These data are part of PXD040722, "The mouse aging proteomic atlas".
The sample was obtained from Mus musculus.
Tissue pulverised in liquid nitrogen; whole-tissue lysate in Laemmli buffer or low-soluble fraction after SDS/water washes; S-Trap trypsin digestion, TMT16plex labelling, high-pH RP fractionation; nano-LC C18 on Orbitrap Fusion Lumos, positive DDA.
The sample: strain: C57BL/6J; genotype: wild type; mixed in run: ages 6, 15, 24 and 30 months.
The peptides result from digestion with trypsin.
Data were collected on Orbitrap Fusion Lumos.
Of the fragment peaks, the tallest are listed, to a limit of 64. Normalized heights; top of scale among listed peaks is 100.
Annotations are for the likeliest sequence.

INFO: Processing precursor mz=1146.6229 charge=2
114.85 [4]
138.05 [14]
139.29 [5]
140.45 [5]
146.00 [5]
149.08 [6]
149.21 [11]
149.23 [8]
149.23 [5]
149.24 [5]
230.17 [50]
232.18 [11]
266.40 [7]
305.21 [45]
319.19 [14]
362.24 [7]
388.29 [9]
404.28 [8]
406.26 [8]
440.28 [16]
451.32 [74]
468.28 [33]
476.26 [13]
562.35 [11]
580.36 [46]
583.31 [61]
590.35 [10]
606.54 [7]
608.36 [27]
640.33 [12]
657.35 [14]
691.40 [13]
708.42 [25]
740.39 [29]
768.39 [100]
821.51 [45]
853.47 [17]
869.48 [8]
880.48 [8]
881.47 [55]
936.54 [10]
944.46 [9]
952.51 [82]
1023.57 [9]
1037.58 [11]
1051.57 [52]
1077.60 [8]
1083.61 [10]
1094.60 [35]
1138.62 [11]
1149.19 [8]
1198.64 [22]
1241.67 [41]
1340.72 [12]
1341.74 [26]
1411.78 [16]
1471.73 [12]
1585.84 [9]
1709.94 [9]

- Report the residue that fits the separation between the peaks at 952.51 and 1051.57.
  Measured gap 99.06 versus residue mass 99.07: a match to valine (V).

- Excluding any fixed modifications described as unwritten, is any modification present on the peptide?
  Yes, this peptide has a TMTpro tag on the N-terminus and a TMTpro tag on K15.

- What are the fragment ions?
  b4 (768.39) | b6 (952.51) | y1 (451.32) | b2 (583.31) | b5 (881.47) | b7 (1051.57) | y2 (580.36) | y4 (821.51) | whole tag (305.21) | y8 (1241.67) | y7 (1094.60) | b1 (468.28) | a4 (740.39) | y3 (708.42) | b8 (1198.64) | a5 (853.47) | y10 (1411.78) | a1 (440.28) | y3-NH3 (691.40) | b3 (640.33) | b11 (1471.73) | y2-H2O (562.35) | y6 (1037.58) | y5 (936.54) | y13 (1709.94) | a7 (1023.57)

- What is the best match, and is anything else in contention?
  * [TMTpro]-YDGQIAVFGTDLQEK[TMTpro]: near certain

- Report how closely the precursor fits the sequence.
  The m/z calculates to 1146.6220, so the error is +0.8 ppm.

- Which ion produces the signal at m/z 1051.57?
  The signal at m/z 1051.57 corresponds to b7, namely the first 7 residues (YDGQIAV), charge 1+.

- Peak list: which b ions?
  b1, b2, b3, b4, b5, b6, b7, b8 and b11.

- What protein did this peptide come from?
  Ubiquitin-like modifier-activating enzyme 7 (Uba7, Q9DBK7), residues 402 to 416 (not unique: other genes encoding it, 1).